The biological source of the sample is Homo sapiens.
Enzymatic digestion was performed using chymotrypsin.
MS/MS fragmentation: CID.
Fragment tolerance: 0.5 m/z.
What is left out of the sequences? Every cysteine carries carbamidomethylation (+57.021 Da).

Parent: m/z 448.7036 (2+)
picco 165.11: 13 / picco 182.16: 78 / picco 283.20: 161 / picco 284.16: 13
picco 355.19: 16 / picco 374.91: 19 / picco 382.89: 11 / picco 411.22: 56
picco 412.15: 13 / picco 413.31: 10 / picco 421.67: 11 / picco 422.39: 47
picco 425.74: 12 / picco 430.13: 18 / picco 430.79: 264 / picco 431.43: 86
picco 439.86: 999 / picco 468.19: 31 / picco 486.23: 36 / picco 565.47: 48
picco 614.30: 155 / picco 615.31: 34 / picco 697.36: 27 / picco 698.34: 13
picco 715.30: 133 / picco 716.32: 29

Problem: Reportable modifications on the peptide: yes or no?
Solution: No, none to report.

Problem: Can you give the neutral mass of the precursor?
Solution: Computed: 895.393 Da. Method: (m/z − 1.00728) × 2.

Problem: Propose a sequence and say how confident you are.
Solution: ENEIQTY
Probability: 0.95
Lower-ranked matches: none in contention

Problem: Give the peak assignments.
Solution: 439.86 [prec-H2O++]; 283.20 [y2+]; 614.30 [b5+]; 715.30 [b6+]; 182.16 [y1+]; 411.22 [y3+]; 486.23 [b4+]; 615.31 [b5+ isotope]; 468.19 [b4-H2O+]; 716.32 [b6+ isotope]; 697.36 [b6-H2O+]; 355.19 [b3-H2O+]; 412.15 [y3+ isotope]

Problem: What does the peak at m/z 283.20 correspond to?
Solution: m/z 283.20 is identified as y2+, representing the last 2 residues (TY), charge 1+.

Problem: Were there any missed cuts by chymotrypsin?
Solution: Missed cleavages: none.

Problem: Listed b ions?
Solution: b4, b5 and b6.